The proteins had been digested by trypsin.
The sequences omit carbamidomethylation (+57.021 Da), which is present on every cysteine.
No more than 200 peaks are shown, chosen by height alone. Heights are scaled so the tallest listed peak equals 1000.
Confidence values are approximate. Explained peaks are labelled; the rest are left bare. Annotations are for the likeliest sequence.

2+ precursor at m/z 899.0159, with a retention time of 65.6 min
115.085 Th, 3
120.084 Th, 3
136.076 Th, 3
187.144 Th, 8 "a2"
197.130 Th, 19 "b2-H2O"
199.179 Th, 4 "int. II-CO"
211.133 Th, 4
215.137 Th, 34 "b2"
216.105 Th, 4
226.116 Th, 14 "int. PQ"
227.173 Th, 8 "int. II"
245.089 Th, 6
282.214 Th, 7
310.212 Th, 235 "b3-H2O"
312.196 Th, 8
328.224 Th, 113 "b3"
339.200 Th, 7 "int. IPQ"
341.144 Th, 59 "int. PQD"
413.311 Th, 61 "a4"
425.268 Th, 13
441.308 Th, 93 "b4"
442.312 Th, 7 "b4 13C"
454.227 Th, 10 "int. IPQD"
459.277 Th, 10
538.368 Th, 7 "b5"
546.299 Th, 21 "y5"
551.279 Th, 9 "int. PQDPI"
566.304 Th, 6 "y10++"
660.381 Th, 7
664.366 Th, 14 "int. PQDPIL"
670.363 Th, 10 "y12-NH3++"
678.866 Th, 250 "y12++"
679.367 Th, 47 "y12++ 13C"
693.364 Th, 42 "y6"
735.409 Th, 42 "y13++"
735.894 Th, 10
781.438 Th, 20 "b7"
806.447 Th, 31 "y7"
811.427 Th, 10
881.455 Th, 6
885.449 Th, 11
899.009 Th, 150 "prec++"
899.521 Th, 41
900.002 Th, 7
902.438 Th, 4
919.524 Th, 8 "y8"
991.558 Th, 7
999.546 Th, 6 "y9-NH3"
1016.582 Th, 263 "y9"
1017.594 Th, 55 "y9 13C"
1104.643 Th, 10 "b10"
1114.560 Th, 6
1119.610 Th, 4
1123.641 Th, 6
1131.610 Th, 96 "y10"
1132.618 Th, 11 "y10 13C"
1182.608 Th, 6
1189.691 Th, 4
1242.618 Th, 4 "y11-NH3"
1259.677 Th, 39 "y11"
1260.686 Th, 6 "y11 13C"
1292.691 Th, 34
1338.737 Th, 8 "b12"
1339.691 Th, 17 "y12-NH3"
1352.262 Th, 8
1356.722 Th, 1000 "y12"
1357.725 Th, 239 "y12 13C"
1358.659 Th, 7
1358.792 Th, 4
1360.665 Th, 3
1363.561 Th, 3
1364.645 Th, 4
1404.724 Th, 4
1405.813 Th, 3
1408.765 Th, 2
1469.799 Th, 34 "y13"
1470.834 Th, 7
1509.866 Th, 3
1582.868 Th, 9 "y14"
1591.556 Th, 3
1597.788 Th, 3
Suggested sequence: LTIIPQDPILFSGNLR - almost certain
Elemental formula: C83H137N21O23; Precursor neutral mass: 1796.017 Da; Residues the ladder does not order: L1-T2, G13-R16